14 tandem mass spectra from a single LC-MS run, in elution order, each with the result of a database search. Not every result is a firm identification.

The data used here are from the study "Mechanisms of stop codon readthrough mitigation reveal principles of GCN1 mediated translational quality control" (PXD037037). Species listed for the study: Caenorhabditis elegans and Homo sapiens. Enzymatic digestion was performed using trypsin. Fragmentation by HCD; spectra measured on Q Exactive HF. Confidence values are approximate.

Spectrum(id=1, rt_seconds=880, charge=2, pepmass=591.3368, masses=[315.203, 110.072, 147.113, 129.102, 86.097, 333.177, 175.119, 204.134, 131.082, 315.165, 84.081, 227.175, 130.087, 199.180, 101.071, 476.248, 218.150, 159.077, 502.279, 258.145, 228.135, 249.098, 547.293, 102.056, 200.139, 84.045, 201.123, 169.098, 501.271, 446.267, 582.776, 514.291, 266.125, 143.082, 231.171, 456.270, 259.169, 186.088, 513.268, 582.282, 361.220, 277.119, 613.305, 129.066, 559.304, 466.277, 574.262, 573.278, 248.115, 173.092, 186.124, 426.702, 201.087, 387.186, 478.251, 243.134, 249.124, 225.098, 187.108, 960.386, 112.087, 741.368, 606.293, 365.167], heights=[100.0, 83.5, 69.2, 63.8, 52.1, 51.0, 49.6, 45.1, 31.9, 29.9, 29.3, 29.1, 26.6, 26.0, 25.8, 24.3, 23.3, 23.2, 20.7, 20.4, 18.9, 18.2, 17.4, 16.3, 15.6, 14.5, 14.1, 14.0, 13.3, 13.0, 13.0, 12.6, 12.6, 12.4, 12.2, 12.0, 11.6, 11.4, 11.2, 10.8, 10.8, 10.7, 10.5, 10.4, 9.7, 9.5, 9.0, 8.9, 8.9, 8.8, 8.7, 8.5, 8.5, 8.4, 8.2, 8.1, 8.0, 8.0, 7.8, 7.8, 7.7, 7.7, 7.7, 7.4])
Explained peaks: 110.07 -> immonium H | 147.11 -> y1 | 129.10 -> y1-H2O | 84.08 -> immonium K-NH3 | 130.09 -> y1-NH3 | 101.07 -> immonium Q | 218.15 -> y2 | 547.29 -> y10-NH3²⁺ | 200.14 -> y2-H2O | 84.05 -> immonium Q-NH3 | 201.12 -> y2-NH3 | 143.08 -> b2 | 456.27 -> y8²⁺
Candidates:
1) AAQHK[Carboxymethyl]VTVAAK, long shot, 35%
2) something else, likely, 65%
Precursor neutral mass: 1180.659 Da

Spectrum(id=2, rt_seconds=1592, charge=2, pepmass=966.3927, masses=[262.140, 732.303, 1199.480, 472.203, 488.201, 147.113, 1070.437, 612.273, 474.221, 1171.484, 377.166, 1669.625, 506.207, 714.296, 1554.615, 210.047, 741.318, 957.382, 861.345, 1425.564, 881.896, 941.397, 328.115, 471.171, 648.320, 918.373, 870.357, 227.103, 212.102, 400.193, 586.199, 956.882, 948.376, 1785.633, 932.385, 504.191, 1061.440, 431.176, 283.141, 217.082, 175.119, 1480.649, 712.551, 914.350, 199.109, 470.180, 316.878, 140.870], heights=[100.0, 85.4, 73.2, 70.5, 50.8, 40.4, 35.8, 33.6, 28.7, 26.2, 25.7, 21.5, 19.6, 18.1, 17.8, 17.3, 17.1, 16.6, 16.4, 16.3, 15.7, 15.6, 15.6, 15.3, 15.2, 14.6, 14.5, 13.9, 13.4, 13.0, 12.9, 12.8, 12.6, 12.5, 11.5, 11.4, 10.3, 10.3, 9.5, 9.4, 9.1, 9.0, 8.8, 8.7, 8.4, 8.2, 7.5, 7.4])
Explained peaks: 262.14 -> y2 | 732.30 -> y6 | 1199.48 -> b10 | 488.20 -> y4-H2O | 147.11 -> y1 | 1070.44 -> b9 | 612.27 -> b5 | 1171.48 -> a10 | 377.17 -> y3 | 506.21 -> y4 | 714.30 -> y6-H2O | 1554.62 -> b13 | 741.32 -> b6 | 957.38 -> precursor-NH3²⁺ | 861.35 -> y7 | 1425.56 -> b12 | 941.40 -> b8 | 471.17 -> PDEE internal | 870.36 -> b7 | 227.10 -> EP internal | 212.10 -> NP internal | 400.19 -> b3 | 586.20 -> PEEDD internal | 956.88 -> precursor-H2O²⁺ | 199.11 -> EP-CO internal
Candidates:
1) RENPDEEAEEPEEDDK via the M+1 peak, near certain, 99%
Mods: none | Bonds covered: 11 of 15 | Precursor neutral mass: 1930.771 Da (M+1 peak)

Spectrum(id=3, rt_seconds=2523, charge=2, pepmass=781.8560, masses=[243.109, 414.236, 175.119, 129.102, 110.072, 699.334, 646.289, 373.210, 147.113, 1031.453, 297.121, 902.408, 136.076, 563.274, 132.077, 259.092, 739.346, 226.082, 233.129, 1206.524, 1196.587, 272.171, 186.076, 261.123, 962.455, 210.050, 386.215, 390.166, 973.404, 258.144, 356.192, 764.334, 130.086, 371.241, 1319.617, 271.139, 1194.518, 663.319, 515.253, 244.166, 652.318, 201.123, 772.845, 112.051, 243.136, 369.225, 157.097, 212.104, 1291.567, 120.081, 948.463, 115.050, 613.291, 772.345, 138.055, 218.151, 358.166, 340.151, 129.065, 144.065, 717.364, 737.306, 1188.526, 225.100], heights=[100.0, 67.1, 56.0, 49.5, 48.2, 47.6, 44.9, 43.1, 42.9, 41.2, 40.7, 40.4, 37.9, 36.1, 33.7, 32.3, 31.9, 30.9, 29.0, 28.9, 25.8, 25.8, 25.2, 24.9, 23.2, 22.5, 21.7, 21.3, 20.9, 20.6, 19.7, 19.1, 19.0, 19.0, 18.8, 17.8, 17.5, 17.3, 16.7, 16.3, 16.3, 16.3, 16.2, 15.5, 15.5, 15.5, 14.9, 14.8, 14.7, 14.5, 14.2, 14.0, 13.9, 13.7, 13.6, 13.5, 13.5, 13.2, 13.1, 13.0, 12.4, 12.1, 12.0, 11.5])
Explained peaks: 175.12 -> y1 | 129.10 -> a2 | 110.07 -> immonium H | 646.29 -> y10²⁺ | 1031.45 -> y8 | 902.41 -> y7 | 136.08 -> immonium Y | 739.35 -> y6 | 272.17 -> y2 | 386.22 -> y3 | 390.17 -> PYE internal | 271.14 -> b3 | 1194.52 -> y9 | 515.25 -> y4 | 652.32 -> y5 | 772.85 -> precursor-NH3²⁺ | 157.10 -> b2 | 1291.57 -> y10 | 772.35 -> precursor-H2O²⁺
Candidates:
1) VGNPYEYSHENPR via the M+1 peak, near certain, 99%
Mods: none | Bonds covered: 11 of 12 | Precursor neutral mass: 1561.697 Da (M+1 peak)

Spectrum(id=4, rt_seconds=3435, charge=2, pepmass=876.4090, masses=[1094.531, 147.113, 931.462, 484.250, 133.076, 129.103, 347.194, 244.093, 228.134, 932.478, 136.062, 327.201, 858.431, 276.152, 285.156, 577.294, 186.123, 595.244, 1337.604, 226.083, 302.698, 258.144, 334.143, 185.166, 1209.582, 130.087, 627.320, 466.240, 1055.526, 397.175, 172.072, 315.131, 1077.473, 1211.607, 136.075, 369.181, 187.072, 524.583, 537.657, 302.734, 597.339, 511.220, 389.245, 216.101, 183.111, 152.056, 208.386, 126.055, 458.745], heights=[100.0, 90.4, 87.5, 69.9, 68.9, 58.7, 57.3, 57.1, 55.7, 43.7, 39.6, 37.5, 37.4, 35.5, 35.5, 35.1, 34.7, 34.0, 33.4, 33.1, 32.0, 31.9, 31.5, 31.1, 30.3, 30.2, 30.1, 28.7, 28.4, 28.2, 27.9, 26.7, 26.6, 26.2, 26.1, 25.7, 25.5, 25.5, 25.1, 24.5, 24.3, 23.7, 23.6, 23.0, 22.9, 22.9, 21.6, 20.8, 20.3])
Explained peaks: 1094.53 -> y9 | 147.11 -> y1 | 931.46 -> y8 | 484.25 -> y4 | 129.10 -> y1-H2O | 347.19 -> y3 | 244.09 -> EN internal | 228.13 -> b2 | 276.15 -> y2 | 285.16 -> b3 | 1337.60 -> y11 | 226.08 -> EN-H2O internal | 258.14 -> y2-H2O | 130.09 -> y1-NH3 | 466.24 -> y8²⁺ | 397.18 -> b4-NH3 | 172.07 -> NG internal | 136.08 -> immonium Y | 187.07 -> GE internal | 597.34 -> y5 | 511.22 -> b5-NH3
Candidates:
1) LNGENEYGYNLHAEK via the M+1 peak, near certain, 99%
Mods: none | Bonds covered: 10 of 14 | Precursor neutral mass: 1750.803 Da (M+1 peak)

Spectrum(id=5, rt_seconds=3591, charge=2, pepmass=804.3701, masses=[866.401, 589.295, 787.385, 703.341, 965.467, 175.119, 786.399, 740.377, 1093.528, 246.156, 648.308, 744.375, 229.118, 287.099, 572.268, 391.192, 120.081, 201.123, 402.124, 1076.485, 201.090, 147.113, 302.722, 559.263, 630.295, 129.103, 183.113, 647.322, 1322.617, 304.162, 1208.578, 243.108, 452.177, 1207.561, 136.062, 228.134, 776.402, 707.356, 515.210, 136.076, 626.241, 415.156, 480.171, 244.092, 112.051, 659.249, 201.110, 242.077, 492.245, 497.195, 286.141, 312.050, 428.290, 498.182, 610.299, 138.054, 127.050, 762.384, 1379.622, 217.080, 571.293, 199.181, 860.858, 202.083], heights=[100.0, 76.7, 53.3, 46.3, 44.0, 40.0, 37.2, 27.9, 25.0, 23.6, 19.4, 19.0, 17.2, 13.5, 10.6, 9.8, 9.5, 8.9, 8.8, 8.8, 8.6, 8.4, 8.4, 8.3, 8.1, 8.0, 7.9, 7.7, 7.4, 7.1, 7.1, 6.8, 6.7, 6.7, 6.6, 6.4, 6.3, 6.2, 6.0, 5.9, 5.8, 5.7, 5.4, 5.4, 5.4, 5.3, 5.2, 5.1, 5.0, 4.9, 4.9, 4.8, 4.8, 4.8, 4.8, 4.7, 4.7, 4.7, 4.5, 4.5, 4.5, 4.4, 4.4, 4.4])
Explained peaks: 866.40 -> y7 | 589.30 -> y5 | 703.34 -> y6 | 965.47 -> y8 | 175.12 -> y1 | 1093.53 -> y9 | 229.12 -> b2 | 287.10 -> GN[Deamidated]N internal | 572.27 -> y5-NH3 | 391.19 -> y3 | 201.12 -> a2 | 402.12 -> DGN[Deamidated]N internal | 304.16 -> y2 | 243.11 -> NQ internal | 1207.56 -> y10 | 228.13 -> QV internal | 515.21 -> b5 | 136.08 -> immonium Y | 626.24 -> b6-NH3 | 415.16 -> GN[Deamidated]NQ internal | 492.25 -> y4 | 497.20 -> b5-H2O | 286.14 -> b3 | 498.18 -> b5-NH3 | 1379.62 -> y12 | 217.08 -> SE internal | 571.29 -> y5-H2O
Candidates:
1) LDGN[Deamidated]NQVYNPTSER, very likely, 90%
2) LDGNN[Deamidated]QVYNPTSER, long shot, 5%
The fragments leave the site open.
Mods: deamidation on N4 | Precursor error: +2.1 ppm | Bonds covered: 12 of 13 | Precursor neutral mass: 1606.726 Da

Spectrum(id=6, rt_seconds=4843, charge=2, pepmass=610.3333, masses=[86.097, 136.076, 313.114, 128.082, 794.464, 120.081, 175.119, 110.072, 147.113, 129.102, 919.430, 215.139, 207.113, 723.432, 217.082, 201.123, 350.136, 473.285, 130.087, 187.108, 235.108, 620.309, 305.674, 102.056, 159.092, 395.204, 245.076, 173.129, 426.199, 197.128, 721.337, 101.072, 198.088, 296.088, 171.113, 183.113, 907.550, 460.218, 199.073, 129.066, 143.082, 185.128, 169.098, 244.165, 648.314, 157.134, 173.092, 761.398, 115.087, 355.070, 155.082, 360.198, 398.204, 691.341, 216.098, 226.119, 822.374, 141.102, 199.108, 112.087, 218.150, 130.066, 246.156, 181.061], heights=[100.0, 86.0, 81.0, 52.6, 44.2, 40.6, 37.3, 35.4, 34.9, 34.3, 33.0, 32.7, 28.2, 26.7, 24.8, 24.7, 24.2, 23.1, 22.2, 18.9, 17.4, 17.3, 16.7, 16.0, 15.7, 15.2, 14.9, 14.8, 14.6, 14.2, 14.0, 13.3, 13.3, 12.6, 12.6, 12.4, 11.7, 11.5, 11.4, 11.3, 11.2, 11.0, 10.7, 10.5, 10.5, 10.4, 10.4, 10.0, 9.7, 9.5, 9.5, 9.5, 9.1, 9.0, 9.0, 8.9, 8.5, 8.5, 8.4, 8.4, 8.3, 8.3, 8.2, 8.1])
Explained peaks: 86.10 -> immonium L/I | 313.11 -> b3 | 794.46 -> y7 | 175.12 -> y1 | 110.07 -> immonium H | 723.43 -> y6 | 473.29 -> y4 | 305.67 -> y5²⁺ | 426.20 -> b4 | 198.09 -> b2 | 296.09 -> b3-NH3 | 907.55 -> y8 | 360.20 -> y3 | 398.20 -> a4 | 112.09 -> immonium R-NH3 | 246.16 -> y2 | 181.06 -> b2-NH3
Candidates:
1) [Delta:H(2)C(2)]-NGDIALHLNAR, likely, 80%
2) something else, long shot, 20%
Precursor neutral mass: 1218.652 Da

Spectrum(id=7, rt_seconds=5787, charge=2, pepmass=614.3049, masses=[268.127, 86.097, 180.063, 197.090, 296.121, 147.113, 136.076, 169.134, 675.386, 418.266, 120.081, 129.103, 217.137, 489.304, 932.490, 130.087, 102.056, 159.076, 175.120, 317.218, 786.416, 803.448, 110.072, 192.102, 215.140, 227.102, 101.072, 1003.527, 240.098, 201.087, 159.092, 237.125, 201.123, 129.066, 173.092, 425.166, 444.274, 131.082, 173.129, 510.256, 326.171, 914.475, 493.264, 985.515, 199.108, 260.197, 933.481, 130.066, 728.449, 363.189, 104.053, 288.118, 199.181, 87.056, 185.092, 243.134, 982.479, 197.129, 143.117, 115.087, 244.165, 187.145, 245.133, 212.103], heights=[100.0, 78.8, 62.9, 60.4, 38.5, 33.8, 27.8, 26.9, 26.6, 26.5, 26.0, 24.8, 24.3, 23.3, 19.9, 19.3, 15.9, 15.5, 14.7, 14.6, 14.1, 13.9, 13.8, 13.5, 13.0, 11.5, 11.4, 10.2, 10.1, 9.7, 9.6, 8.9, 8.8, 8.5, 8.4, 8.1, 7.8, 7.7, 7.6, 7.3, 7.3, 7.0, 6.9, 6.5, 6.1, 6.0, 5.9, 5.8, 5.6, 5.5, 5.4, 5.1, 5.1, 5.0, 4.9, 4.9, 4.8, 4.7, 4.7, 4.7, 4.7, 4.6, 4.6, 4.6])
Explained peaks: 86.10 -> immonium L/I | 147.11 -> y1 | 120.08 -> immonium F | 129.10 -> y1-H2O | 217.14 -> a2 | 130.09 -> y1-NH3 | 102.06 -> immonium E | 510.26 -> y4 | 363.19 -> y3 | 104.05 -> immonium M | 982.48 -> y8 | 245.13 -> b2
Candidates:
1) IMEETIFTDK via the M+1 peak, toss-up, 60%
2) something else, toss-up, 40%
Precursor neutral mass: 1226.595 Da (M+1 peak)

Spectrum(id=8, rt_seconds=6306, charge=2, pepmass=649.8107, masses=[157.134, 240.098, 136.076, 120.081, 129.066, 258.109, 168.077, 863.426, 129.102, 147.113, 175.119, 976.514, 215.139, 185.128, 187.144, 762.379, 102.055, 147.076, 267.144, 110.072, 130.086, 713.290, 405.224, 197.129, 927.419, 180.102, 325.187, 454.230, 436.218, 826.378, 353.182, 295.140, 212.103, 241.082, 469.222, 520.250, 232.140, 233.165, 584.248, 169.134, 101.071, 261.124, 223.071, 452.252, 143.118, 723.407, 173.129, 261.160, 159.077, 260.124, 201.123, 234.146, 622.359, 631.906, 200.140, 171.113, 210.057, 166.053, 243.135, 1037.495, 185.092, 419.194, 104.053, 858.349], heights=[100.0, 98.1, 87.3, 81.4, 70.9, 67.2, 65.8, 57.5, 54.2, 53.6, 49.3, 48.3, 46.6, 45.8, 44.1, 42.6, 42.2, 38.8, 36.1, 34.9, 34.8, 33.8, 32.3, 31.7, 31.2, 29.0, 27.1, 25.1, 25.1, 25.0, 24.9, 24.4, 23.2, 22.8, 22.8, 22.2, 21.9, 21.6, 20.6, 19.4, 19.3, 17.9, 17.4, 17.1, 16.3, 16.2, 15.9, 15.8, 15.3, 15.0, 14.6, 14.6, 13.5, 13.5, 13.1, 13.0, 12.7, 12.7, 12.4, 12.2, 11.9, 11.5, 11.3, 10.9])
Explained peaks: 240.10 -> b2-H2O | 120.08 -> immonium F | 258.11 -> b2 | 863.43 -> y7-CH4SO | 175.12 -> y1 | 976.51 -> y8-CH4SO | 762.38 -> y6-CH4SO | 102.06 -> a1 | 713.29 -> y5 | 405.22 -> y3-CH4SO | 927.42 -> y7 | 454.23 -> b4-H2O | 826.38 -> y6 | 353.18 -> b3-H2O | 241.08 -> b2-NH3 | 469.22 -> y3 | 520.25 -> y4-CH4SO | 584.25 -> y4 | 101.07 -> immonium Q | 104.05 -> immonium M
Candidates:
1) EQLTLEDFM[Oxidation]R via the M+1 peak, near certain, 99%
Mods: oxidation on M9 | Bonds covered: 7 of 9 | Precursor neutral mass: 1297.607 Da (M+1 peak)

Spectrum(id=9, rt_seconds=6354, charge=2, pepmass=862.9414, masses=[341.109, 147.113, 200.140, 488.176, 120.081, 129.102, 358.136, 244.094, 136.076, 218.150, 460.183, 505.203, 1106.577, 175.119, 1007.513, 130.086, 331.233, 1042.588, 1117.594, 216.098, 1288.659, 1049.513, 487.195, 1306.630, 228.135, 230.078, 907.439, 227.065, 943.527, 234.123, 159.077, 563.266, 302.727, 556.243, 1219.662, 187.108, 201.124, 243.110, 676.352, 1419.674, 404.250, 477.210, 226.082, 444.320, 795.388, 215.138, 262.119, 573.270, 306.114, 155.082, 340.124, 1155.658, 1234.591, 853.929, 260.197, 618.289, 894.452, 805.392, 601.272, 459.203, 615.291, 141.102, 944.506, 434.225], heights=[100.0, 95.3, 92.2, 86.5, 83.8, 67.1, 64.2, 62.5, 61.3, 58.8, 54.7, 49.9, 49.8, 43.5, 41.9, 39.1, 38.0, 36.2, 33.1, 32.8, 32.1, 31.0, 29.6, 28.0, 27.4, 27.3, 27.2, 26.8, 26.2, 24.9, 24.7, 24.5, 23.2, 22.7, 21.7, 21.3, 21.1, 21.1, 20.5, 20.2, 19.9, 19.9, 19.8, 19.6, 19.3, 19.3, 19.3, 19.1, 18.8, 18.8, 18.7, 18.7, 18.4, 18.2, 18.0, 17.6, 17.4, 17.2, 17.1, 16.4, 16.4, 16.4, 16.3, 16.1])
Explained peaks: 341.11 -> b3-NH3 | 147.11 -> y1 | 200.14 -> y2-H2O | 488.18 -> b4-NH3 | 120.08 -> immonium F | 129.10 -> y1-H2O | 358.14 -> b3 | 244.09 -> b2 | 218.15 -> y2 | 505.20 -> b4 | 1106.58 -> y10 | 1007.51 -> y9 | 130.09 -> y1-NH3 | 331.23 -> y3 | 1042.59 -> y10-CH4SO | 216.10 -> a2 | 487.20 -> b4-H2O | 230.08 -> DN internal | 227.07 -> b2-NH3 | 234.12 -> NF-CO internal | 1219.66 -> y11 | 201.12 -> y2-NH3 | 243.11 -> NQ internal | 477.21 -> a4 | 226.08 -> b2-H2O | 444.32 -> y4 | 262.12 -> NF internal | 340.12 -> b3-H2O | 853.93 -> precursor-NH3²⁺ | 618.29 -> b5 | 601.27 -> b5-NH3
Candidates:
1) QDNFIVNQM[Oxidation]SSIIAK via the M+1 peak, near certain, 99%
Mods: oxidation on M9 | Bonds covered: 9 of 14 | Precursor neutral mass: 1723.868 Da (M+1 peak)

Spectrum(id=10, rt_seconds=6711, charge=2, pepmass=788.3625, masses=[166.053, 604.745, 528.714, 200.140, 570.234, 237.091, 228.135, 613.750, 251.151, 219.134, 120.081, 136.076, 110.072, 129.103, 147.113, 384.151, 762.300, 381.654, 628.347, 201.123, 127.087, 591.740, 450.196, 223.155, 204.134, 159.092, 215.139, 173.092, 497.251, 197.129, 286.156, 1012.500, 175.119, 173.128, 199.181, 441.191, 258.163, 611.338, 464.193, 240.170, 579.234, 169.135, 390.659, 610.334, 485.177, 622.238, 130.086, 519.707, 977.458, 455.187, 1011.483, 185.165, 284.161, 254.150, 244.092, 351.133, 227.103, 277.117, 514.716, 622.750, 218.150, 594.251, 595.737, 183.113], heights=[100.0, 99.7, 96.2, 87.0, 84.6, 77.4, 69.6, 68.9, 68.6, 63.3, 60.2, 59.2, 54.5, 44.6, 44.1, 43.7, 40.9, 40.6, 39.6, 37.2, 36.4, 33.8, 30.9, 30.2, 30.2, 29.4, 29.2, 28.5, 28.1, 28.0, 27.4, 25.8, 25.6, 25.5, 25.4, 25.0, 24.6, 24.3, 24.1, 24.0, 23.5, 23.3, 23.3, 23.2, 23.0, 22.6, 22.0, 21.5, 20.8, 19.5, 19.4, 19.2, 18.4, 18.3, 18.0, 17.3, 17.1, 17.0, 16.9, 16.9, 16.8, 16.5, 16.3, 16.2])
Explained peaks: 200.14 -> y2-H2O | 120.08 -> immonium F | 136.08 -> immonium Y | 129.10 -> y1-H2O | 147.11 -> y1 | 201.12 -> y2-NH3 | 130.09 -> y1-NH3 | 218.15 -> y2
Candidates:
1) KGENFYQSSETSAK, long shot, 15%
2) VWM[Oxidation]FNDANTFEGK via the M+1 peak, long shot, 10%
3) something else, likely, 75%
The fragments do not clearly separate these candidates.
Precursor neutral mass: 1574.710 Da

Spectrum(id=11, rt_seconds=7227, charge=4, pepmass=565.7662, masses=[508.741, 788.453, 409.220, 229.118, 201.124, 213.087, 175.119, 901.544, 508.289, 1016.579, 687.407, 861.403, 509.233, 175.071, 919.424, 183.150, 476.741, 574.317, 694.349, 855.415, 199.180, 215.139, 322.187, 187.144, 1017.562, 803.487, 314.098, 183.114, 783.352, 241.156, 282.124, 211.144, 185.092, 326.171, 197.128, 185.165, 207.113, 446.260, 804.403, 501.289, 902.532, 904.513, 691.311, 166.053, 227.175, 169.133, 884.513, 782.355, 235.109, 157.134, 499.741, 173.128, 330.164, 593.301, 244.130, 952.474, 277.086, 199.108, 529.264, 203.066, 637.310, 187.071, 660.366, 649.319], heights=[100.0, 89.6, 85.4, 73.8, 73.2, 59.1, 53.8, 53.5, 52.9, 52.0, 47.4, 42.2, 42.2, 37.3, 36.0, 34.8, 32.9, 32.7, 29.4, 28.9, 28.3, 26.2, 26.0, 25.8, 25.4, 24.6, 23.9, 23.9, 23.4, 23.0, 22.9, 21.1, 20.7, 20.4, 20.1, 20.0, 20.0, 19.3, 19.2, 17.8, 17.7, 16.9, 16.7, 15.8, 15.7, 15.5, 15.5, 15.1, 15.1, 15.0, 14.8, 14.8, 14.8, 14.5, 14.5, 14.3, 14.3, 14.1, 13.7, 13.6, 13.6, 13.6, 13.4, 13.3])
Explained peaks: 409.22 -> y3 | 175.12 -> y1 | 508.29 -> y4 | 175.07 -> a2 | 694.35 -> y6 | 322.19 -> y2 | 314.10 -> b3-H2O | 783.35 -> b14²⁺ | 203.07 -> b2
Candidates:
1) DSEEPLSHVHFSAEGEVSFR via the M+1 peak, very likely, 90%
Mods: none | Bonds covered: 6 of 19 | Precursor neutral mass: 2259.036 Da (M+1 peak)

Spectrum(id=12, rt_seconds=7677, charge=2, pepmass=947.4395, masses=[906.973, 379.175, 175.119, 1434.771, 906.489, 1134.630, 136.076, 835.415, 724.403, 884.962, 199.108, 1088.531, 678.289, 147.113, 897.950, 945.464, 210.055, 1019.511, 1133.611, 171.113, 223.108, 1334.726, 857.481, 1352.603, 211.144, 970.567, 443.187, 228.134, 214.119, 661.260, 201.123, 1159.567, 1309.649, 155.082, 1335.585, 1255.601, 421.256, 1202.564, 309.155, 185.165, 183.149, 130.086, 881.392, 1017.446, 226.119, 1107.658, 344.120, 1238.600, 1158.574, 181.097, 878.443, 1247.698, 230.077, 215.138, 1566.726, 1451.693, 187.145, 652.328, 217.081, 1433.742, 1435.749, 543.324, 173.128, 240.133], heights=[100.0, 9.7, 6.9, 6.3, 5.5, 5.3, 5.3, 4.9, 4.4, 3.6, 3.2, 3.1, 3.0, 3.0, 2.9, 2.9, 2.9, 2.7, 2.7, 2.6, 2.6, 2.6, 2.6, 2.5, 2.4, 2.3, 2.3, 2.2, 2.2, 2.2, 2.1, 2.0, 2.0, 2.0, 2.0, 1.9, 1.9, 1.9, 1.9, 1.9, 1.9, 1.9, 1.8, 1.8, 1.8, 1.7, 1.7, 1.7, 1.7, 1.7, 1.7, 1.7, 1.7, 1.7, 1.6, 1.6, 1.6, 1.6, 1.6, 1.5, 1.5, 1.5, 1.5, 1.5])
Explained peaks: 175.12 -> y1 | 835.42 -> y7 | 1019.51 -> y9 | 1352.60 -> y11 | 443.19 -> b4 | 214.12 -> b2 | 1335.59 -> y11-NH3 | 421.26 -> y3 | 1566.73 -> y13 | 1451.69 -> y12
Candidates:
1) VNNDVW[Dioxidation]DALGNQDFVR, toss-up, 40%
2) something else, toss-up, 60%
Precursor neutral mass: 1892.864 Da

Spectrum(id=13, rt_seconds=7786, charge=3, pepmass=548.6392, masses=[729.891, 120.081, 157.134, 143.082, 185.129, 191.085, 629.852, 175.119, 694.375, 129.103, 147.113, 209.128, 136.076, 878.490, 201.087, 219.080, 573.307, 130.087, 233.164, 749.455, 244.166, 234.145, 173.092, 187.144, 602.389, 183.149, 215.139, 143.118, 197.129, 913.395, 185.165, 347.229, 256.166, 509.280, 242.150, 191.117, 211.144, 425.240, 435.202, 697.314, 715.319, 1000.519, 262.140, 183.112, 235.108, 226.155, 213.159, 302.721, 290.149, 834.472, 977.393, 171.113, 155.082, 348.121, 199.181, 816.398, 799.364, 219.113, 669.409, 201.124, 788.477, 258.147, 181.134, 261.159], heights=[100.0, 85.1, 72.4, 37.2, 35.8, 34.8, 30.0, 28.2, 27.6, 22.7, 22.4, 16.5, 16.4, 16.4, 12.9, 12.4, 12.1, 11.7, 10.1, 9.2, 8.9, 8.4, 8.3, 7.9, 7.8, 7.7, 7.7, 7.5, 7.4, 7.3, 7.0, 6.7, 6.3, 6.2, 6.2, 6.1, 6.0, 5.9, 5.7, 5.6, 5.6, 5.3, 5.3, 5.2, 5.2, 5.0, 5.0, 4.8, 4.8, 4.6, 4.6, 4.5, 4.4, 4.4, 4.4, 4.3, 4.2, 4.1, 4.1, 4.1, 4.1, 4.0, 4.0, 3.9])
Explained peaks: 729.89 -> y12²⁺ | 157.13 -> a2 | 185.13 -> b2 | 629.85 -> y10²⁺ | 175.12 -> y1 | 694.38 -> y11²⁺ | 573.31 -> y9²⁺ | 256.17 -> b3 | 509.28 -> y8²⁺ | 435.20 -> y3 | 1000.52 -> y8-NH3 | 816.40 -> y6-NH3
Candidates:
1) ALAELQALRIEMER via the M+1 peak, near certain, 99%
Mods: none | Bonds covered: 7 of 13 | Precursor neutral mass: 1642.896 Da (M+1 peak)

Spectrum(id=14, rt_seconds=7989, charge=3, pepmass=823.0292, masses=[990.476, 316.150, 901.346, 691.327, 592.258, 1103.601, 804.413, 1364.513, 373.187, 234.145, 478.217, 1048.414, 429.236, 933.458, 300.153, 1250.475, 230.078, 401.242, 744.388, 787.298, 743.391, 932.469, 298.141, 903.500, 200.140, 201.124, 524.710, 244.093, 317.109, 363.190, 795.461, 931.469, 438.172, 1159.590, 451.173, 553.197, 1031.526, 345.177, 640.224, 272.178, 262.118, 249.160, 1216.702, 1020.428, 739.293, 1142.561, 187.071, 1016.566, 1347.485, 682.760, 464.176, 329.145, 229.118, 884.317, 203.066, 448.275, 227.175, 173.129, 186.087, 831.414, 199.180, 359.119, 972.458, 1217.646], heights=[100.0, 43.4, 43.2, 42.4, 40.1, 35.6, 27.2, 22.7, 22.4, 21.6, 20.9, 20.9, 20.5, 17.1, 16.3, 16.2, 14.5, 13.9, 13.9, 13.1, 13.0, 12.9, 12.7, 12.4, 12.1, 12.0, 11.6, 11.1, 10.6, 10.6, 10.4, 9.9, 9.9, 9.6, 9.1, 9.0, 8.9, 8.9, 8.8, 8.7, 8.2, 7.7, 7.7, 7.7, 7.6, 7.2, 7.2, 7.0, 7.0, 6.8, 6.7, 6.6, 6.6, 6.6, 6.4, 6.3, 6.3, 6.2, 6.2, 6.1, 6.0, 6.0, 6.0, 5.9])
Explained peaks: 990.48 -> y9 | 901.35 -> b8 | 691.33 -> y6 | 592.26 -> y5 | 804.41 -> y7 | 1364.51 -> b12 | 234.15 -> y2 | 478.22 -> y4 | 1048.41 -> b9 | 933.46 -> y8 | 300.15 -> IGE internal | 1250.48 -> b11 | 230.08 -> DN internal | 787.30 -> b7 | 524.71 -> b9²⁺ | 317.11 -> SDN internal | 363.19 -> y3 | 438.17 -> b4 | 451.17 -> b8²⁺ | 553.20 -> b5 | 345.18 -> y3-H2O | 640.22 -> b6 | 262.12 -> FN internal | 739.29 -> b13²⁺ | 187.07 -> AD internal | 1347.49 -> b12-NH3 | 682.76 -> b12²⁺ | 464.18 -> N[Deamidated]SFN internal | 329.15 -> VND internal | 884.32 -> b8-NH3 | 203.07 -> N[Deamidated]S internal | 186.09 -> b2 | 359.12 -> NDE internal | 972.46 -> y9-H2O
Candidates:
1) NADHN[Deamidated]SFNFSDNIGEIVNDESK, very likely, 90%
2) N[Deamidated]ADHNSFNFSDNIGEIVNDESK, long shot, 5%
The fragments leave the site open.
Mods: deamidation on N5 | Precursor error: +3.5 ppm | Bonds covered: 17 of 21 | Precursor neutral mass: 2466.066 Da